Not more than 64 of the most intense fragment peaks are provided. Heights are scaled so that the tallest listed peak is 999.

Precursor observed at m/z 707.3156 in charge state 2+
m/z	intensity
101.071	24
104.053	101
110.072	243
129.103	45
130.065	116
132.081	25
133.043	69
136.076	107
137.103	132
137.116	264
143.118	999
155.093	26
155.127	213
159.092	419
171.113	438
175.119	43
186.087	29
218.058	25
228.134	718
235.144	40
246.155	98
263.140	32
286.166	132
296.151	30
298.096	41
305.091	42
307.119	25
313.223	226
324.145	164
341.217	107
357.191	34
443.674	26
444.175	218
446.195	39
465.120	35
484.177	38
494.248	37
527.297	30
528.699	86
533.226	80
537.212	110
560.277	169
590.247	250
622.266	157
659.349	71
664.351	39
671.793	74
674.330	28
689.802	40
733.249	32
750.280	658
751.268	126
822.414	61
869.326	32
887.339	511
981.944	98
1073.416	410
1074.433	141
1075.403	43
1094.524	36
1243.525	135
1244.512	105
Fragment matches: y1 at 155.127 | y2 at 286.166 | y3 at 446.195 | y4 at 533.226 | y5 at 590.247 | y6 at 750.280 | y7 at 887.339 | y7++ at 444.175 | y8 at 1073.416 | y8++ at 537.212 | y10 at 1243.525 | y10++ at 622.266 | y11++ at 671.793 | b2 at 171.113 | b3 at 228.134 | b4 at 341.217 | b5 at 527.297 | b6 at 664.351 | y1-H2O at 137.116 | y6-NH3 at 733.249 | y7-H2O at 869.326 | y8-NH3++ at 528.699 | a2 at 143.118 | a4 at 313.223 | internal C[+57.0215]G at 218.058 | internal WH-CO at 296.151 | internal HC[+57.0215] at 298.096 | internal C[+57.0215]GS at 305.091 | internal WH at 324.145 | internal GIW at 357.191 | internal C[+57.0215]GSC[+57.0215] at 465.120 | internal WHC[+57.0215] at 484.177 | internal GIWH at 494.248 | immonium M at 104.053 | immonium H at 110.072 | immonium C(cam) at 133.043 | immonium W at 159.092
Candidate: AVGIWHC[+57.0215]GSC[+57.0215]MK[+8.0142] (very likely)
Chemical formula: C53[13C]6H92N16[15N]2O16S3
Precursor error: -5.4 ppm
Share of listed intensity explained: 81%
Bonds covered: 11 of 11
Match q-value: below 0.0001
Protein match: Large ribosomal subunit protein eL43 (RPL37A, P61513)
Measured neutral mass: 1412.617 Da
Order not fixed by the main ion series: none

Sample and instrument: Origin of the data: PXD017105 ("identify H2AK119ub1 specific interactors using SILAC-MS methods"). The sample is from Homo sapiens. Experimental condition: strain: HEK293T; material: nuclear extract pull-down; extract: mononucleosome pull-down, in-gel digest; bait: H2AK119ub1 mononucleosome and unmodified H2A mononucleosome mixed. Digestion enzyme: trypsin. Instrument used: Q Exactive. Fragmentation used: HCD.